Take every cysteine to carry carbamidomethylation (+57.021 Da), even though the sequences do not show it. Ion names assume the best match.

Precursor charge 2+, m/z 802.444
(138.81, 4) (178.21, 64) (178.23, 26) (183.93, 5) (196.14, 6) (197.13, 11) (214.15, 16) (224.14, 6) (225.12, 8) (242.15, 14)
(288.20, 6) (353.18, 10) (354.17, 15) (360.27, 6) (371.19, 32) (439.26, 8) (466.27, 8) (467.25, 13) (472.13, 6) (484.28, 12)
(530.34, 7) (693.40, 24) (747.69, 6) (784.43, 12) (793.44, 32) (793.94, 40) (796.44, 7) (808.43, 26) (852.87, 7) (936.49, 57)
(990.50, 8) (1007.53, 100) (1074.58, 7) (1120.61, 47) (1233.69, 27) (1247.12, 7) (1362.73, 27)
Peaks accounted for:
288.20,y_2 +LR
530.34,y_3 +K[GG]
693.40,y_4 +Y
808.43,y_5 +D
936.49,y_6 +Q
1007.53,y_7 +A
1120.61,y_8 +L
1233.69,y_9 +L
1362.73,y_10 +E
242.15,b_2 +QL
371.19,b_3 +E
484.28,b_4 +L
990.50,y_7-NH3
224.14,b_2-H2O
225.12,b_2-NH3
353.18,b_3-H2O
354.17,b_3-NH3
466.27,b_4-H2O
467.25,b_4-NH3
214.15,a_2
793.44,precursor-H2O++
793.94,precursor-NH3++
Peptide: QLELLAQDYK[GG]LR, probability 99%
Modified residues: a diglycine remnant of ubiquitin on K10
Elemental formula: C71H118N20O22
Intensity explained: 75%
Cleavages seen: 9 of 11
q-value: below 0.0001
Protein match: Mitofusin-2 (MFN2, O95140)
Neutral mass: 1602.873 Da
Order not shown by the fragments: Q1-L2, L11-R12

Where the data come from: Species sampled: Homo sapiens. Sample details: strain: HEK293T; material: cells; genotype: mysterin RZ finger mutant (H4509A) overexpression; extract: K-ε-GG ubiquitin remnant peptide enrichment. Protein cleavage by trypsin. Measured on Orbitrap Fusion Lumos (HCD).